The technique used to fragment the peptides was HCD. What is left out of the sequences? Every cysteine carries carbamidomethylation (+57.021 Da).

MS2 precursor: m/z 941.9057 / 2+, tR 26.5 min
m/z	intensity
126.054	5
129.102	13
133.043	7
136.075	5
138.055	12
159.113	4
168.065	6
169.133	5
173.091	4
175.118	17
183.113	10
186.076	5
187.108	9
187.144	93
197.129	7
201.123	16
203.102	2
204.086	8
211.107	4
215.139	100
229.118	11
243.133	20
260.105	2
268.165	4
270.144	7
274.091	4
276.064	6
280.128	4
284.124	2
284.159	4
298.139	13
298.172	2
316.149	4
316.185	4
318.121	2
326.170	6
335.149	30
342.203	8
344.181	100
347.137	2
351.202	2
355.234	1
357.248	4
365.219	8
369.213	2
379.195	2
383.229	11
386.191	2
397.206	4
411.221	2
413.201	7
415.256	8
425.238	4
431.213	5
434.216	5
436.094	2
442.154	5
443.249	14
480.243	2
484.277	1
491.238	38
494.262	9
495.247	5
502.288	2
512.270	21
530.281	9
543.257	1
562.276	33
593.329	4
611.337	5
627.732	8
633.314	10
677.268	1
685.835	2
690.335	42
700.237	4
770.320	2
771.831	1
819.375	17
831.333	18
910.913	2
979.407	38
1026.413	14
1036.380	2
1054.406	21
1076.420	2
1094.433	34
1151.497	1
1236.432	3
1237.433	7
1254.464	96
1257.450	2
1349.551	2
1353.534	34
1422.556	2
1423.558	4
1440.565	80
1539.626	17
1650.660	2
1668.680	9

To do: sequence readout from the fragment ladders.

The neutral mass of the precursor (m/z 941.9057, 2+) is 1881.797 Da.

The y ions, taken from the C-terminus, build up from water plus a proton (19.018):
y1 175.118: +156.100 = R
y2 335.149: +160.031 = C(+57.02)
y3 434.216: +99.067 = V
y4 491.238: +57.022 = G
y5 562.276: +71.038 = A
y6 633.314: +71.038 = A
y7 690.335: +57.021 = G
y8 819.375: +129.040 = E
y9 979.407: +160.032 = C(+57.02)
y10 1094.433: +115.026 = D
y11 1254.464: +160.031 = C(+57.02)
y12 1353.534: +99.070 = V
y13 1440.565: +87.031 = S
y14 1539.626: +99.061 = V
y15 1668.680: +129.054 = E
How far from the last y ion to MH+? 214.12 = a gap that may be L/I + T (this step gives no order)

b ladder, starting at 1.007 for a proton, read from the N-terminus:
b2 215.139: +214.132 = a gap that may be L/I + T (this step gives no order)
b3 344.181: +129.042 = E
b4 443.249: +99.068 = V
b5 530.281: +87.032 = S

What the steps support is {214.132}EVSVCDCEGAAGVCR; they leave the rest open.

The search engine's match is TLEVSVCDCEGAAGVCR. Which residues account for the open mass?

214.132: TL, 214.132 by calculation
Whole peptide: calculated 1881.802 Da, measured 1881.797.

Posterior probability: 99%
Labelled peaks: y1 at 175.118 | y2 at 335.149 | y3 at 434.216 | y4 at 491.238 | y5 at 562.276 | y6 at 633.314 | y7 at 690.335 | y8 at 819.375 | y9 at 979.407 | y10 at 1094.433 | y11 at 1254.464 | y11++ at 627.732 | y12 at 1353.534 | y12++ at 677.268 | y13 at 1440.565 | y14 at 1539.626 | y14++ at 770.320 | y15 at 1668.680 | b2 at 215.139 | b3 at 344.181 | b4 at 443.249 | b5 at 530.281 | y2-NH3 at 318.121 | y10-H2O at 1076.420 | y11-NH3 at 1237.433 | y13-H2O at 1422.556 | y15-H2O at 1650.660 | b2-H2O at 197.129 | b3-H2O at 326.170 | b4-H2O at 425.238 | b5-H2O at 512.270 | b6-H2O at 611.337 | a2 at 187.144 | a3 at 316.185 | a4 at 415.256 | a5 at 502.288 | VS-CO internal at 159.113 | VS internal at 187.108 | EV-CO internal at 201.123 | EV-H2O internal at 211.107 | EV internal at 229.118 | LE internal at 243.133 | VC internal at 260.105 | CD internal at 276.064 | EVS-H2O internal at 298.139 | EVS internal at 316.149 | LEV internal at 342.203 | SVC internal at 347.137 | CDC internal at 436.094 | C(cam) immonium at 133.043